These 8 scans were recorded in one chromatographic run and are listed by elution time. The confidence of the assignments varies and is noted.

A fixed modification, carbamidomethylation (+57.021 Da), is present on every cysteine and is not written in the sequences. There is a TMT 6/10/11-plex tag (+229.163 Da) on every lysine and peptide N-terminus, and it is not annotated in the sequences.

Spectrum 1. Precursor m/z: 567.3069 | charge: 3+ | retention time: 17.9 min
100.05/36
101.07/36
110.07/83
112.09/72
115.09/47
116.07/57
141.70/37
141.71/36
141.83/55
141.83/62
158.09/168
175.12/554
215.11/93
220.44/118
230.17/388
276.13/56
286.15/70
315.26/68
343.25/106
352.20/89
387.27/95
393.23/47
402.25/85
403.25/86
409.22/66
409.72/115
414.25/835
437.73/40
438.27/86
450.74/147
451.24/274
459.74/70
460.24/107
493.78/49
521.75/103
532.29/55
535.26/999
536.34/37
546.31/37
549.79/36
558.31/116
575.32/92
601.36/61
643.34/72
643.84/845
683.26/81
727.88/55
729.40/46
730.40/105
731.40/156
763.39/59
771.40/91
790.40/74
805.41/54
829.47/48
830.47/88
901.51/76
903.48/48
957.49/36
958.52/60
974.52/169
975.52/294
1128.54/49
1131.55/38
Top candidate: YYEEKDPAAR [fairly confident, 85%]; else none of these [doubtful, 15%]
Peak labels:
175.12  y1
414.25  y4
393.23  b1
643.84  b6 2+
727.88  b8 2+
158.09  y1-NH3
112.09  imm(R-NH3)
230.17  cleaved tag

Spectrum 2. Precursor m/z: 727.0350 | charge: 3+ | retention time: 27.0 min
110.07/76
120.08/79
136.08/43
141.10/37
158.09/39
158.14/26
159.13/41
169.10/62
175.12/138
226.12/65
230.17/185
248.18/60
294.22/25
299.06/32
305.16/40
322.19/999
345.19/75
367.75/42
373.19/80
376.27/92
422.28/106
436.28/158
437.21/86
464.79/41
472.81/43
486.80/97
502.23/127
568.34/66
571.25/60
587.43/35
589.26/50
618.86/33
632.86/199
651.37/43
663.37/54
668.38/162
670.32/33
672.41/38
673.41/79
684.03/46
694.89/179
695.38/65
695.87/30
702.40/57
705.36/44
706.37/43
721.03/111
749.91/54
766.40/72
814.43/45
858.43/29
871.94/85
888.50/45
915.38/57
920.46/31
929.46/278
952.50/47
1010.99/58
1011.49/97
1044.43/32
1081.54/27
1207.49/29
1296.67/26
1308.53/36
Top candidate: KFHTYEAYEDDFR [confident, 99%]
Peak labels:
175.12  y1
322.19  y2
437.21  y3
915.38  y7
1044.43  y8
1207.49  y9
1308.53  y10
587.43  b1
294.22  b1 2+
367.75  b2 2+
436.28  b3 2+
486.80  b4 2+
568.34  b5 2+
632.86  b6 2+
668.38  b7 2+
749.91  b8 2+
814.43  b9 2+
871.94  b10 2+
929.46  b11 2+
158.09  y1-NH3
305.16  y2-NH3
920.46  b11-H2O 2+
721.03  prec-H2O 3+
110.07  imm(H)
120.08  imm(F)
136.08  imm(Y)
230.17  cleaved tag

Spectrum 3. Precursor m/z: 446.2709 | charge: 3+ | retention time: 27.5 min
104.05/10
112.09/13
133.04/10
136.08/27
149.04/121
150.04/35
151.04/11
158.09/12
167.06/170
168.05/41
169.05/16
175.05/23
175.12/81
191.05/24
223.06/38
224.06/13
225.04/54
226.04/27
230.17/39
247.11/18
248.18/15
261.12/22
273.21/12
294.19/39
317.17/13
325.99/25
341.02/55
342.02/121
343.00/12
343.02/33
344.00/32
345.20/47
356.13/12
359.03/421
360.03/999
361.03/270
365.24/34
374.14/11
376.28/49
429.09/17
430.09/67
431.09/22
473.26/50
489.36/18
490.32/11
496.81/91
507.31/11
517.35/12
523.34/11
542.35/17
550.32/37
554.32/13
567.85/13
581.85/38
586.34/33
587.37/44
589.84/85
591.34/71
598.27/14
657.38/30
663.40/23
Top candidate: DLQDFIK [tentative, 45%]; else none of these [tentative, 55%]
Peak labels:
376.28  y1
489.36  y2
496.81  y6 2+
345.20  b1
586.34  b3
230.17  cleaved tag

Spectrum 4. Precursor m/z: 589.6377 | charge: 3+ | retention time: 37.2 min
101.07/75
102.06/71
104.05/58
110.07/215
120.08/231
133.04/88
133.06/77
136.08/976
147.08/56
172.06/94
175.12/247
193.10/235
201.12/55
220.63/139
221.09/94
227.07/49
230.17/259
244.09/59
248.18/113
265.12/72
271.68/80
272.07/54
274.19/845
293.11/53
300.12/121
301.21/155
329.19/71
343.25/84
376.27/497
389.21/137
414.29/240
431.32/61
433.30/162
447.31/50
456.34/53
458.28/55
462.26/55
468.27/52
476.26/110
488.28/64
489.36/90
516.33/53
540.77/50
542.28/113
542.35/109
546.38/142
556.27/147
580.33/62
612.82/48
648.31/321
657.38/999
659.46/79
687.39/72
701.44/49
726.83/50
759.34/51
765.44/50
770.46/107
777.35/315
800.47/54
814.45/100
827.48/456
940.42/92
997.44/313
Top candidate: ALQDLGYECVDVR [confident, 99%]
Peak labels:
175.12  y1
274.19  y2
389.21  y3
488.28  y4
648.31  y5
777.35  y6
940.42  y7
997.44  y8
301.21  b1
414.29  b2
542.35  b3
657.38  b4
770.46  b5
827.48  b6
759.34  y6-H2O
193.10  internal GY-CO
221.09  internal GY
244.09  internal QD
265.12  internal YE-CO
293.11  internal YE
101.07  imm(Q)
102.06  imm(E)
133.04  imm(C(cam))
136.08  imm(Y)
230.17  cleaved tag

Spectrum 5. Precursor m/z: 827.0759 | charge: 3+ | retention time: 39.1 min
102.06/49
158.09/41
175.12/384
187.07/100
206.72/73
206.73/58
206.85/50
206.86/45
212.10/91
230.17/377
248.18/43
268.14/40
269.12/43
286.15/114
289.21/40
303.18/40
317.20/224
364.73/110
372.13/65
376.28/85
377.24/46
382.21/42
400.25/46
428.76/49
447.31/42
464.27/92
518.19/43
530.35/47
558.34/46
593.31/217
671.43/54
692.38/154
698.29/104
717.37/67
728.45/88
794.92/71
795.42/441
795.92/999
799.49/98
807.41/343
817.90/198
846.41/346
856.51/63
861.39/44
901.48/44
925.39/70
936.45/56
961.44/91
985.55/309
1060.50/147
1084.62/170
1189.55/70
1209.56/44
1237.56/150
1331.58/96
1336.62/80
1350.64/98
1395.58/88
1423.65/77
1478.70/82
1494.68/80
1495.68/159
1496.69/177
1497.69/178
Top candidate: LTNLGAGEVPNCVTNM(+15.99)QMER [leaning, 70%]; else LTNLGAGEVPNCVTNMQM(+15.99)ER [doubtful, 20%]
Positional isomers that this scan does not fully resolve.
Peak labels, taking the likeliest candidate:
175.12  y1
925.39  y7
1395.58  y11
698.29  y11 2+
961.44  y17 2+
558.34  b3
671.43  b4
728.45  b5
799.49  b6
856.51  b7
985.55  b8
1084.62  b9
158.09  y1-NH3
286.15  y2-H2O
861.39  y7-CH4SO
1331.58  y11-CH4SO
530.35  a3
372.13  internal PNC
102.06  imm(E)
230.17  cleaved tag

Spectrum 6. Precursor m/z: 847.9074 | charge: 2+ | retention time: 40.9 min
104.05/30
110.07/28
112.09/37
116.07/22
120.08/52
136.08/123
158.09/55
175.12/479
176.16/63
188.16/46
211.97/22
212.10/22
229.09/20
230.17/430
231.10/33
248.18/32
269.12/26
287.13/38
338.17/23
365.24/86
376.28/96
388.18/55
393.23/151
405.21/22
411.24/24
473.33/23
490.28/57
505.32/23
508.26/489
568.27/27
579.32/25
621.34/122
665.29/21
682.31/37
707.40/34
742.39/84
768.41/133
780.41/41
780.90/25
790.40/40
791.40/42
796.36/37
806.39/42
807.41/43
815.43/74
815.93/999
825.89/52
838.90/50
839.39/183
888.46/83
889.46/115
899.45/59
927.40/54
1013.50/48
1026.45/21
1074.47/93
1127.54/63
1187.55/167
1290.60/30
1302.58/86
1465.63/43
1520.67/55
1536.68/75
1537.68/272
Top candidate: YDIFMNNYTER [confident, 99%]
Peak labels:
175.12  y1
405.21  y3
568.27  y4
682.31  y5
796.36  y6
927.40  y7
1074.47  y8
1187.55  y9
1302.58  y10
393.23  b1
508.26  b2
621.34  b3
768.41  b4
899.45  b5
1013.50  b6
1127.54  b7
1290.60  b8
158.09  y1-NH3
287.13  y2-NH3
388.18  y3-NH3
665.29  y5-NH3
365.24  a1
838.90  prec-H2O 2+
839.39  prec-NH3 2+
229.09  internal NN
231.10  internal TE
104.05  imm(M)
112.09  imm(R-NH3)
120.08  imm(F)
136.08  imm(Y)
230.17  cleaved tag

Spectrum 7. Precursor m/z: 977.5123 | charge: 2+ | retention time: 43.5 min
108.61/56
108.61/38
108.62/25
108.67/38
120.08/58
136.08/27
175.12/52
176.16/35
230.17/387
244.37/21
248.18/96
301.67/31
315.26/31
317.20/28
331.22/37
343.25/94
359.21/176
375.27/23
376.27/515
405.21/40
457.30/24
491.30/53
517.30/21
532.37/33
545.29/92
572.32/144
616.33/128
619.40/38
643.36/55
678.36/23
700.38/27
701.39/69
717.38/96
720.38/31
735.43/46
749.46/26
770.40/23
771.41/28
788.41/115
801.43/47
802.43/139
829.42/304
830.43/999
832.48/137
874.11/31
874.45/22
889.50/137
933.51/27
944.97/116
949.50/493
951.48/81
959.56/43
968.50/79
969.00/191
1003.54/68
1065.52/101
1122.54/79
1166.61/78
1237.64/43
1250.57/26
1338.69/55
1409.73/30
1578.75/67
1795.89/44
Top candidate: EWATAYNGPPFDK [confident, 99%]
Peak labels:
376.27  y1
491.30  y2
735.43  y4
832.48  y5
889.50  y6
1003.54  y7
1166.61  y8
1237.64  y9
1338.69  y10
1409.73  y11
359.21  b1
545.29  b2
616.33  b3
717.38  b4
788.41  b5
951.48  b6
1065.52  b7
1122.54  b8
1578.75  b12
770.40  b5-H2O
331.22  a1
517.30  a2
968.50  prec-H2O 2+
969.00  prec-NH3 2+
120.08  imm(F)
136.08  imm(Y)
230.17  cleaved tag

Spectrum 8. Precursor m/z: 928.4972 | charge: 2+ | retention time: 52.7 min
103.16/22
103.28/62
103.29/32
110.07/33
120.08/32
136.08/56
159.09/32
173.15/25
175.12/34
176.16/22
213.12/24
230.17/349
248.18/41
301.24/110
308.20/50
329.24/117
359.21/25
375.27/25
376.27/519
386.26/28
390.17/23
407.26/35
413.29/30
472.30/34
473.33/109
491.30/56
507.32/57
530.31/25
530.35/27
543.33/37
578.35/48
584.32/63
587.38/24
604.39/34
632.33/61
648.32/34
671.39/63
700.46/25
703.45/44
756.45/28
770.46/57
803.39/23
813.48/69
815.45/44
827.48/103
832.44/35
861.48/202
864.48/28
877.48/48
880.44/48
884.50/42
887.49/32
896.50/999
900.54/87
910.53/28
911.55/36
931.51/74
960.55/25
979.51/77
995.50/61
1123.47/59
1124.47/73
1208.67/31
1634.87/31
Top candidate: VGM(+15.99)DTFVPWAMK [confident, 99%]
Peak labels:
376.27  y1
507.32  y2
578.35  y3
861.48  y5
960.55  y6
1208.67  y8
329.24  b1
386.26  b2
648.32  b4
995.50  b7
584.32  b4-CH4SO
832.44  b6-CH4SO
931.51  b7-CH4SO
301.24  a1
896.50  prec-CH4SO 2+
120.08  imm(F)
159.09  imm(W)
230.17  cleaved tag

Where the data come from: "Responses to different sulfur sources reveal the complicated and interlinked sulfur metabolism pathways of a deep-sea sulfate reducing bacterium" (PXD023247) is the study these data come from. The sample under study is from Oceanidesulfovibrio marinus. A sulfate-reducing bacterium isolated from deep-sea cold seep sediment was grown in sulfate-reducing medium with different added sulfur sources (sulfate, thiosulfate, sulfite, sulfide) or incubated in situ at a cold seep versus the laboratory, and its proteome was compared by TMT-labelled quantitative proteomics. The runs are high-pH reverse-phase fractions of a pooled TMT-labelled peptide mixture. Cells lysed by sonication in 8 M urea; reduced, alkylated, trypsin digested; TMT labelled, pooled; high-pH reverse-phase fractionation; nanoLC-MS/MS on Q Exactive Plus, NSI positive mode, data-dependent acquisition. enzyme=trypsin. Fragmentation was carried out by HCD, with Q Exactive Plus as the instrument.